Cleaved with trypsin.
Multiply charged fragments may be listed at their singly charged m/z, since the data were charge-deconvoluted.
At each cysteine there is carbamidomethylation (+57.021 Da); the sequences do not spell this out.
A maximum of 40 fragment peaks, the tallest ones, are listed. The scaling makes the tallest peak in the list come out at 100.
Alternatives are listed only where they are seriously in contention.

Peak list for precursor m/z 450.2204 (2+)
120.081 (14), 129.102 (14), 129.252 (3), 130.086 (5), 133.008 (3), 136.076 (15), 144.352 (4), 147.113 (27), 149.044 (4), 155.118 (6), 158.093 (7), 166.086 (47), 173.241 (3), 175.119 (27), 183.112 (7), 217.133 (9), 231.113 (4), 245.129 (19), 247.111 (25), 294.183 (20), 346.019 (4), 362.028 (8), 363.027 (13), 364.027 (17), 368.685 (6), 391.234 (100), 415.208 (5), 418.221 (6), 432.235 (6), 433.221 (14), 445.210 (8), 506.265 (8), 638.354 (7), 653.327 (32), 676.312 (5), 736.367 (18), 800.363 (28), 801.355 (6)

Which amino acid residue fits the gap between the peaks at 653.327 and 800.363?
The distance between the peaks is 147.036, which fits the residue mass of methionine (M) with oxidation, 147.035.

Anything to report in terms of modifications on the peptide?
Yes. To be listed: oxidation on M2.

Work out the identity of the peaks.
147.113 is y1+, 294.183 is y2+, 391.234 is y3+, 506.265 is y4+, 653.327 is y5+, 800.363 is y6+, 247.111 is b2+, 129.102 is y1-H2O+, 130.086 is y1-NH3+, 736.367 is y6-CH4SO+, 183.112 is b2-CH4SO+, 445.210 is b4-CH4SO+, 418.221 is prec-CH4SO++, 217.133 is internal PF-CO, 245.129 is internal PF, 120.081 is immonium F

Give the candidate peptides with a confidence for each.
- VM[+15.9949]FDPFK [confident]

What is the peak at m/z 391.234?
The m/z 391.234 peak is y3+, meaning the last 3 residues (PFK), charge 1+.

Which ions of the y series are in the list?
y1, y2, y3, y4, y5 and y6.

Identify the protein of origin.
Transcription initiation factor TFIID subunit 5 (LOC113506436, A0A7E5WY38, Trichoplusia ni), residues 402 to 408.